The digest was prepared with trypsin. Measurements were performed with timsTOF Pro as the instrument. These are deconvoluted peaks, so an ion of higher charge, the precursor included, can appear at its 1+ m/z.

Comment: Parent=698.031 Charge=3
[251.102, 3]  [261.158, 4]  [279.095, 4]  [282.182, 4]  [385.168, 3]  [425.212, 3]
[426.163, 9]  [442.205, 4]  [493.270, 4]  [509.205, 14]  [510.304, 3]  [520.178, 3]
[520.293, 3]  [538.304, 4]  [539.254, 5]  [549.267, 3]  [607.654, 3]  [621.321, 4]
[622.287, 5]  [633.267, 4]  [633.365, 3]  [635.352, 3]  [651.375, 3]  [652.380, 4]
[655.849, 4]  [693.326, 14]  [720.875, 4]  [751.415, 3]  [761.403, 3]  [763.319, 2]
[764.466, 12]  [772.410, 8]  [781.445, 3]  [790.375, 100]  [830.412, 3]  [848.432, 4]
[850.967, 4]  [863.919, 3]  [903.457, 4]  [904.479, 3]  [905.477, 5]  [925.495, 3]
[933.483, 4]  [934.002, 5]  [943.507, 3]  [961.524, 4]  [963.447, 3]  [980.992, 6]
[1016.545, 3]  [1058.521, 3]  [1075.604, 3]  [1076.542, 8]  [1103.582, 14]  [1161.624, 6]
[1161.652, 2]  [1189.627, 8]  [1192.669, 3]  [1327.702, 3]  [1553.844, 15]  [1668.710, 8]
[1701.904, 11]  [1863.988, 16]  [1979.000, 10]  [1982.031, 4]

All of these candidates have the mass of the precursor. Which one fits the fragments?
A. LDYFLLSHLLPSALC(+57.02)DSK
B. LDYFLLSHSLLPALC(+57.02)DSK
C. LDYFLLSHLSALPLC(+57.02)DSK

B

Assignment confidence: very strong, 99%
What each peak is: {"y7": 790.375, "y16": 1863.988, "y14": 1553.844, "y10": 1103.582, "y6": 693.326, "y4": 509.205, "y17": 1979.000, "b9": 1076.542, "b10": 1189.627, "y17-H2O²⁺": 980.992, "y5": 622.287, "b4": 539.254, "y8": 903.457, "y15²⁺": 850.967, "internal-LPA": 282.182, "y13²⁺": 720.875, "internal-FL": 261.158, "internal-LSHS": 425.212, "y9": 1016.545, "b9-H2O": 1058.521}